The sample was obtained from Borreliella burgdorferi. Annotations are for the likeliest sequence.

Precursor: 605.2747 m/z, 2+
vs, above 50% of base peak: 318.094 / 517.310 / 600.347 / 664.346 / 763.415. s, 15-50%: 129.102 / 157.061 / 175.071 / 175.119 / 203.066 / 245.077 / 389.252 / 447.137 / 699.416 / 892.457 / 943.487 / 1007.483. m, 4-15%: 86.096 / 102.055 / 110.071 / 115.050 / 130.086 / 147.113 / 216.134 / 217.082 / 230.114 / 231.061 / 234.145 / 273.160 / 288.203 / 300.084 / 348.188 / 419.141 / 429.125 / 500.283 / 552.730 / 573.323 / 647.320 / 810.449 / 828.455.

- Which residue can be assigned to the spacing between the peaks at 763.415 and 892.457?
  The difference is 129.042, which corresponds to glutamate (E), residue mass 129.043.

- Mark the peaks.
  y(1) +R (175.12), y(2) +I (288.20), y(3) +T (389.25), y(4) +Q (517.31), y(5) +M[+15.9949] (664.35), y(6) +V (763.42), y(7) +E (892.46), y(8) +D (1007.48), b(2) +SD (203.07), b(3) +D (318.09), b(4) +E (447.14), y(4)-17 (500.28), y(5)-64 (600.35), y(5)-17 (647.32), y(6)-64 (699.42), y(7)-64 (828.46), y(8)-64 (943.49), b(3)-18 (300.08), b(4)-18 (429.13), a(2) (175.07), a(4) (419.14), internal-DE-28 (217.08), internal-QT (230.11), internal-DD (231.06), internal-DE (245.08), imm(L/I) (86.10), imm(E) (102.06)

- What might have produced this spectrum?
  {"SDDEVM[+15.9949]QTIR": 0.99}